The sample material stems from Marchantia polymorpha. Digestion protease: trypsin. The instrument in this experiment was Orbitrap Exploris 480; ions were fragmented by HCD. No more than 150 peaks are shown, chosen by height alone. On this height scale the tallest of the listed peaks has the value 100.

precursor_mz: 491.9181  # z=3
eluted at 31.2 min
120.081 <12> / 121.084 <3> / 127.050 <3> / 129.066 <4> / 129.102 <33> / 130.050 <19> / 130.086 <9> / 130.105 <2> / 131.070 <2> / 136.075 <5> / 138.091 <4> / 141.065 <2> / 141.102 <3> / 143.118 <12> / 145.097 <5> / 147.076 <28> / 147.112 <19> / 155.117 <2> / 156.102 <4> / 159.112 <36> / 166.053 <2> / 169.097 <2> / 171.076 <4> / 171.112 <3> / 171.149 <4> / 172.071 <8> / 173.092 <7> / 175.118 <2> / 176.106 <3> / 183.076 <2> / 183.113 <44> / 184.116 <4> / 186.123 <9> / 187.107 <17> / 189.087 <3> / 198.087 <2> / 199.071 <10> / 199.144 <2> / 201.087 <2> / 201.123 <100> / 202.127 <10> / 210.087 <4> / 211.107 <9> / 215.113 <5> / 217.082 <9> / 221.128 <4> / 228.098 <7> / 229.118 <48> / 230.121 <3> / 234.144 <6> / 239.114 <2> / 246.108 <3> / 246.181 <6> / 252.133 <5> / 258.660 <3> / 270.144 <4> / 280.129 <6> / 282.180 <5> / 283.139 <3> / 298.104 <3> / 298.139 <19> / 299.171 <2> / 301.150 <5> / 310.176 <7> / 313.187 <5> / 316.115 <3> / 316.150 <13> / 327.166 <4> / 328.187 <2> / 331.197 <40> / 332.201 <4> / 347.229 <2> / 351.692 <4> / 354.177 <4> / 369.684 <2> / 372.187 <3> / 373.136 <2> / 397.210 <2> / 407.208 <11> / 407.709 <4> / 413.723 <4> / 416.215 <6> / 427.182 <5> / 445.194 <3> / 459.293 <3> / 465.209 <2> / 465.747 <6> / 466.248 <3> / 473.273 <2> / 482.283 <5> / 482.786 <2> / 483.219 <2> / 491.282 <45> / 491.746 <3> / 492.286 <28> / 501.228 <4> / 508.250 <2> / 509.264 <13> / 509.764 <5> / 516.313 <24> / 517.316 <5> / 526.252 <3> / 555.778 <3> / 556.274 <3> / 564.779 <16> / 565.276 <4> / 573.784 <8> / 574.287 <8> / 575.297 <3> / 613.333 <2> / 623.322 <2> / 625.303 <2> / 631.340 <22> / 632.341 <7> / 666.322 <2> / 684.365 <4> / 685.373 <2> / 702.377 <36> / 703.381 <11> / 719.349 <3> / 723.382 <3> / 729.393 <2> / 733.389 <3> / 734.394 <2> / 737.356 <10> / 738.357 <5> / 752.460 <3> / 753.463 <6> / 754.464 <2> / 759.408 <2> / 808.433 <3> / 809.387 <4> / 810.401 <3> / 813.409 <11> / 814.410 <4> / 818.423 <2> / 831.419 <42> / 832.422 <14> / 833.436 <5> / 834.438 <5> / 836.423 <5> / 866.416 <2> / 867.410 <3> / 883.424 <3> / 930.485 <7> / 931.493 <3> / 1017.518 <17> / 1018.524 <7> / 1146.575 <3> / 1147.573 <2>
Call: EVVESVEAN[+0.9840]GKPSK
Confidence: near certain, 99%
Modifications: deamidation on N9; Molecular formula: C62H104N16O25; Precursor error: -2.3 ppm; Explained intensity: 63%; Cleavages seen: 12 of 13; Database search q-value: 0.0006; Residues whose order the peaks leave open: E1-V2
Labelled peaks:
| m/z | ion |
|---|---|
| 129.102 | y1-H2O |
| 130.086 | y1-NH3 |
| 130.105 | y1-H2O 13C |
| 147.112 | y1 |
| 159.112 | internal SV-CO |
| 169.097 | internal SV-H2O |
| 171.149 | internal VV-CO |
| 173.092 | internal EA-CO |
| 183.076 | internal EA-H2O |
| 186.123 | internal GK |
| 187.107 | internal SV |
| 189.087 | internal ES-CO |
| 199.071 | internal ES-H2O |
| 199.144 | internal VV |
| 201.087 | internal EA |
| 201.123 | a2 |
| 202.127 | a2 13C |
| 211.107 | b2-H2O |
| 217.082 | internal ES |
| 229.118 | b2 |
| 230.121 | b2 13C |
| 234.144 | y2 |
| 258.660 | y5++ |
| 298.104 | internal EAN[+0.9840]-H2O |
| 298.139 | internal VES-H2O |
| 301.150 | internal N[+0.9840]GK |
| 310.176 | b3-H2O |
| 313.187 | y3-H2O |
| 316.115 | internal EAN[+0.9840] |
| 316.150 | internal VES |
| 328.187 | b3 |
| 331.197 | y3 |
| 332.201 | y3 13C |
| 351.692 | y7++ |
| 372.187 | internal AN[+0.9840]GK |
| 373.136 | internal EAN[+0.9840]G |
| 407.208 | y8-H2O++ |
| 407.709 | y8-H2O++ 13C |
| 416.215 | y8++ |
| 445.194 | internal ESVE |
| 459.293 | y4 |
| 465.747 | y9++ |
| 466.248 | y9++ 13C |
| 509.264 | y10++ |
| 509.764 | y10++ 13C |
| 516.313 | y5 |
| 517.316 | y5 13C |
| 526.252 | b5-H2O |
| 564.779 | y11-H2O++ |
| 565.276 | y11-H2O++ 13C |
| 573.784 | y11++ |
| 574.287 | y11++ 13C |
| 613.333 | y6-H2O |
| 623.322 | y12++ |
| 631.340 | y6 |
| 632.341 | y6 13C |
| 684.365 | y7-H2O |
| 685.373 | y7-H2O 13C |
| 702.377 | y7 |
| 703.381 | y7 13C |
| 813.409 | y8-H2O |
| 814.410 | y8-H2O 13C |
| 831.419 | y8 |
| 832.422 | y8 13C |
| 930.485 | y9 |
| 931.493 | y9 13C |
| 1017.518 | y10 |
| 1018.524 | y10 13C |